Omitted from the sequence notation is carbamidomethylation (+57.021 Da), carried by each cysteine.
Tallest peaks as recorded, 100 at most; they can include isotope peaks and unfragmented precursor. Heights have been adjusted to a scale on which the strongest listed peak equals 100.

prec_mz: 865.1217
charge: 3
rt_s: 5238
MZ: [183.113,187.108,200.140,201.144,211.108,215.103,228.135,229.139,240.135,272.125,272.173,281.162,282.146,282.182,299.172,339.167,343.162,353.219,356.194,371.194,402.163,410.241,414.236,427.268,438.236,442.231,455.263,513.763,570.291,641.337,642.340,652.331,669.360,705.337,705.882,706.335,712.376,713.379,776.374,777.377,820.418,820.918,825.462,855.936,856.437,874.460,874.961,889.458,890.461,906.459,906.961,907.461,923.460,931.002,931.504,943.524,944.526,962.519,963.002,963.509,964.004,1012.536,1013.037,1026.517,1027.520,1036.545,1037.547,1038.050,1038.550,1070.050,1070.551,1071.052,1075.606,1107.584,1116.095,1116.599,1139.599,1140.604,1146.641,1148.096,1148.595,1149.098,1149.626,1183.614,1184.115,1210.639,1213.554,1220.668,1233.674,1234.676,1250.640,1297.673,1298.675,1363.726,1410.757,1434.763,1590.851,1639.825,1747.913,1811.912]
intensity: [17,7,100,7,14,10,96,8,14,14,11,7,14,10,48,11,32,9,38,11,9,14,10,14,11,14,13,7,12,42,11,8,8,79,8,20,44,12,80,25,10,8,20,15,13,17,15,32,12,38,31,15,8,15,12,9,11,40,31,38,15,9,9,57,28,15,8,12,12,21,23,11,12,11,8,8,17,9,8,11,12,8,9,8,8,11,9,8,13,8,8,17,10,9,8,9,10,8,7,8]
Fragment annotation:
705.337 → y7
776.374 → y8
889.458 → y9
1026.517 → y10
513.763 → y10++
1139.599 → y11
1210.639 → y12
1297.673 → y13
1410.757 → y14
705.882 → y14++
1639.825 → y16
820.418 → y16++
855.936 → y17++
1811.912 → y18
906.459 → y18++
963.002 → y19++
1012.536 → y20++
1070.050 → y21++
1148.096 → y23++
228.135 → b2
299.172 → b3
356.194 → b4
455.263 → b5
570.291 → b6
669.360 → b7
641.337 → y7-CH4SO
712.376 → y8-CH4SO
825.462 → y9-CH4SO
962.519 → y10-CH4SO
1075.606 → y11-CH4SO
1146.641 → y12-CH4SO
1233.674 → y13-CH4SO
1747.913 → y18-CH4SO
874.460 → y18-CH4SO++
931.002 → y19-CH4SO++
1038.050 → y21-CH4SO++
1116.095 → y23-CH4SO++
211.108 → b2-NH3
281.162 → b3-H2O
282.146 → b3-NH3
339.167 → b4-NH3
438.236 → b5-NH3
652.331 → b7-NH3
200.140 → a2
427.268 → a5
187.108 → int. VD-CO
215.103 → int. VD
272.125 → int. GVD
282.182 → int. IAP
343.162 → int. NDL
371.194 → int. GVDV
402.163 → int. TAND
201.144 → a2 isotope
229.139 → b2 isotope
642.340 → y7-CH4SO isotope
706.335 → y7 isotope
713.379 → y8-CH4SO isotope
777.377 → y8 isotope
820.918 → y16++ isotope
856.437 → y17++ isotope
874.961 → y18-CH4SO++ isotope
890.461 → y9 isotope
906.961 → y18++ isotope
907.461 → y18++ 2nd isotope
931.504 → y19-CH4SO++ isotope
963.509 → y19++ isotope
964.004 → y19++ 2nd isotope
1013.037 → y20++ isotope
1027.520 → y10 isotope
1038.550 → y21-CH4SO++ isotope
1070.551 → y21++ isotope
1071.052 → y21++ 2nd isotope
1116.599 → y23-CH4SO++ isotope
1140.604 → y11 isotope
1148.595 → y23++ isotope
1149.098 → y23++ 2nd isotope
1234.676 → y13-CH4SO isotope
1298.675 → y13 isotope
Likeliest peptide: NLAGVDVITANDLSAIHIAPGTM[+15.9949]AGR (confidence 95%)
Theoretical neutral mass: 2592.3330 Da
Error: +4.0 ppm
Matched intensity: 87%
Backbone bonds with an ion: 17 of 25
Precursor neutral mass: 2592.343 Da

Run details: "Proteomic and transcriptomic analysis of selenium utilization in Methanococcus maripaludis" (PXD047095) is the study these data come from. The biological material was derived from Methanococcus maripaludis. The sample: strain: JJ (DSM 2067); genome: CP026606; material: cells; medium: McSe medium. Protease: trypsin. The fragmentation method was HCD, and the measurements were made on Q Exactive.